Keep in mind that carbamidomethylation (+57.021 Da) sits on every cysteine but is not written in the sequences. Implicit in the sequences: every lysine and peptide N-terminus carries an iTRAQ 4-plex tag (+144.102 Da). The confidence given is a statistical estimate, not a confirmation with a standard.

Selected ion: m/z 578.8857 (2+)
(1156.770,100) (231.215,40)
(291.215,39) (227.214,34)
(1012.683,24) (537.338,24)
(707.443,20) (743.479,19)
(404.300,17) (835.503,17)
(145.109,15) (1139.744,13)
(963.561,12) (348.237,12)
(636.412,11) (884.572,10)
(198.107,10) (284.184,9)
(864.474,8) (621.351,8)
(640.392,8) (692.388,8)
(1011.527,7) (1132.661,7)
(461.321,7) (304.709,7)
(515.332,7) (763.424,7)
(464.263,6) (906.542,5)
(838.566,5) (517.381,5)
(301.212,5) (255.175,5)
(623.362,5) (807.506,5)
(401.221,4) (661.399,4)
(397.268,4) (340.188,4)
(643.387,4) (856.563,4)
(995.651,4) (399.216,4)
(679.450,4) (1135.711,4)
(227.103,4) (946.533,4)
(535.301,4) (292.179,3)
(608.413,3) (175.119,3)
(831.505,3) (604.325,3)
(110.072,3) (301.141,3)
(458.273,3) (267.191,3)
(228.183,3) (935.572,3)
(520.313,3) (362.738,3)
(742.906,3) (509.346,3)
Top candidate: RIPELLK
ID confidence: 99%
Alternative assignments: -
PTMs: only the fixed ones
Chemical formula: C48[13C]6H97N13[15N]2O12
Theoretical neutral mass: 1155.7583 Da
Mass error: -1.3 ppm
Bond coverage: 5 of 6
Order taken from the database: P3-E4
Fragment ions: 145.11 cleaved tag; 291.22 y1; 301.21 b1; 397.27 b2-NH3; 404.30 y2; 517.38 y3; 623.36 b4-NH3; 640.39 b4; 743.48 y5; 856.56 y6; 1156.77 prec
Further peaks fit a co-eluting peptide: FTAACLGK (2+, m/z 578.33): 348.24 y2; 461.32 y3; 464.26 b3; 535.30 b4; 621.35 y4; 692.39 y5; 763.42 y6; 864.47 y7

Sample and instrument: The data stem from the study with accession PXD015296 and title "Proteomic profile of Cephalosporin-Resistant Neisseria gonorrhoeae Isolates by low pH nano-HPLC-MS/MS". The sample was sourced from Neisseria gonorrhoeae. Experimental condition: material: cells; medium: GC agar; time: 20 h growth; extract: whole-cell lysate, tryptic peptides; itraq channels: reference strain ATCC 49226 (114) and three cephalosporin-resistant clinical isolates (115, 116, 117). Proteolytic enzyme: trypsin. These spectra were measured on Q Exactive.